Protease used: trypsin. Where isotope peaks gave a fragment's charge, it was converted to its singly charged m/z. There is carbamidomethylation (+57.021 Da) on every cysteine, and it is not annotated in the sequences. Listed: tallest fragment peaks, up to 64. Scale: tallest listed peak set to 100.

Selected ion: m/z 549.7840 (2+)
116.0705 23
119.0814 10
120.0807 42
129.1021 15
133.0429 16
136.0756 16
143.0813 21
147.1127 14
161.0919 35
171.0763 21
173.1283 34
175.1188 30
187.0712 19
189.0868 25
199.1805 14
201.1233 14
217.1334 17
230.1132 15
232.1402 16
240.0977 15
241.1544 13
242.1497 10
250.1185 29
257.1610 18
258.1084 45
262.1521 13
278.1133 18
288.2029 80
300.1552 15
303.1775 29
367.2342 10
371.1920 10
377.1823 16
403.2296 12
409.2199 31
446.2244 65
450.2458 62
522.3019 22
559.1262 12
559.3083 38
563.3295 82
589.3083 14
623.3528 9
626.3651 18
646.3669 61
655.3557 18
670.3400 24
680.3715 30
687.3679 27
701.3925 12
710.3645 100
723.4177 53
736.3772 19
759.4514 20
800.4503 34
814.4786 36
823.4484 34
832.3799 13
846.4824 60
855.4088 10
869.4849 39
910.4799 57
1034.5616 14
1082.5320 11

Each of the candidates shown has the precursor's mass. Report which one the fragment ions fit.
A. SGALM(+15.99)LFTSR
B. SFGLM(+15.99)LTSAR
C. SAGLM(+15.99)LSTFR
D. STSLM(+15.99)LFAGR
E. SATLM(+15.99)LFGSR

D, namely STSLM(+15.99)LFAGR. Count the b and y ions that match: 5 for A, 1 for B, 3 for C, 9 for D and 2 for E.

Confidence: secure, 99%
Peaks accounted for: 120.0807 imm F | 161.0919 a2 | 171.0763 b2-H2O | 175.1188 y1 | 189.0868 b2 | 232.1402 y2 | 258.1084 b3-H2O | 303.1775 y3 | 371.1920 b4-H2O | 450.2458 y4 | 563.3295 y5 | 646.3669 y6-CH4SO | 710.3645 y6 | 759.4514 y7-CH4SO | 823.4484 y7 | 846.4824 y8-CH4SO | 910.4799 y8